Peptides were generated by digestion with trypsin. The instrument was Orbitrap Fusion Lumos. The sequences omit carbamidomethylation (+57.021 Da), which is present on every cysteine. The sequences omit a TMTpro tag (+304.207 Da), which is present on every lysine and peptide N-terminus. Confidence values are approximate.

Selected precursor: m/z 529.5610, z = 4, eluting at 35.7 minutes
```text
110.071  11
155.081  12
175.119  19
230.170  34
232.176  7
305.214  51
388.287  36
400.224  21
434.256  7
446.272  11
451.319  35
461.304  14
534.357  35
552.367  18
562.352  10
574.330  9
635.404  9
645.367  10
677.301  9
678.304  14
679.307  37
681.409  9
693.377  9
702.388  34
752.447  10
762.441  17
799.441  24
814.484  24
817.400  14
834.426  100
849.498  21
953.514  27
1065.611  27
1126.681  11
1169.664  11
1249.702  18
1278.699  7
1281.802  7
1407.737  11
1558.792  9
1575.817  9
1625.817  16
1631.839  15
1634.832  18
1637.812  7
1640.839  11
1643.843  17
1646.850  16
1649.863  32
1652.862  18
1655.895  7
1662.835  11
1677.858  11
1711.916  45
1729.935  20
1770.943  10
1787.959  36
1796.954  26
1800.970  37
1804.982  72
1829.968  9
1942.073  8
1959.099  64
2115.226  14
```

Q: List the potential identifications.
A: EREDKPAETK
Confidence in the match: 0.99
Could also be: -

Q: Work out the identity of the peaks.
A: 305.214 -> whole tag, 434.256 -> b1, 451.319 -> y1, 534.357 -> y2-H2O, 552.367 -> y2, 681.409 -> y3, 752.447 -> y4, 817.400 -> b4-NH3, 834.426 -> b4, 849.498 -> y5, 1249.702 -> b5-NH3, 1281.802 -> y6, 2115.226 -> precursor

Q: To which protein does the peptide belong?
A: LIM domain and actin-binding protein 1 (Lima1, Q9ERG0), residues 515 to 524.

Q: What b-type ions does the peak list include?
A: b1 and b4.